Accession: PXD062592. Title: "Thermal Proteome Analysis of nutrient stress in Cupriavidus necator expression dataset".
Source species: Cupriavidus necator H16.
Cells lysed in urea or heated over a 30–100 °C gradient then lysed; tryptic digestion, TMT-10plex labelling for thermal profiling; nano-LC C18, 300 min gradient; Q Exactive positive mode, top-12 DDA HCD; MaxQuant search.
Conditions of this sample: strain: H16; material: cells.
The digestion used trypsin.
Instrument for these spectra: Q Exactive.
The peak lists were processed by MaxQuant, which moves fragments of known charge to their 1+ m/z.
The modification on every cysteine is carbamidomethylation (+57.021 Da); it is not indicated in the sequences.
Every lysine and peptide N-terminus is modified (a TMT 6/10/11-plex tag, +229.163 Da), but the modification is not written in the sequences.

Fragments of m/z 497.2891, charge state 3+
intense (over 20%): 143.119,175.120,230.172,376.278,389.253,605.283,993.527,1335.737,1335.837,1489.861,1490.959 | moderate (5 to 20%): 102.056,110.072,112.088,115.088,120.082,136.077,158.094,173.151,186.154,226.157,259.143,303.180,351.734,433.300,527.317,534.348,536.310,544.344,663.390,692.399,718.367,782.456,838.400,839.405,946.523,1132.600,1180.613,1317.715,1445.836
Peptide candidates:
* TGRPWETGK	fairly high
Modifications: only the fixed ones
Elemental formula: C61[13C]8H110N16[15N]2O18
Calculated monoisotopic mass: 1488.8455 Da
Precursor error: +0.0 ppm
Matched intensity: 33%
Protein match: FAA hydrolase family protein (H16_A0361, Q0KEQ9)
Residues: 128-136
Precursor neutral mass: 1488.845 Da
Explained peaks:
102.056,imm. E
112.088,imm. R-NH3
230.172,whole tag
376.278,y1
433.300,y2
527.317,b3-NH3
534.348,y3
544.344,b3
663.390,y4
946.523,y6
1489.861,parent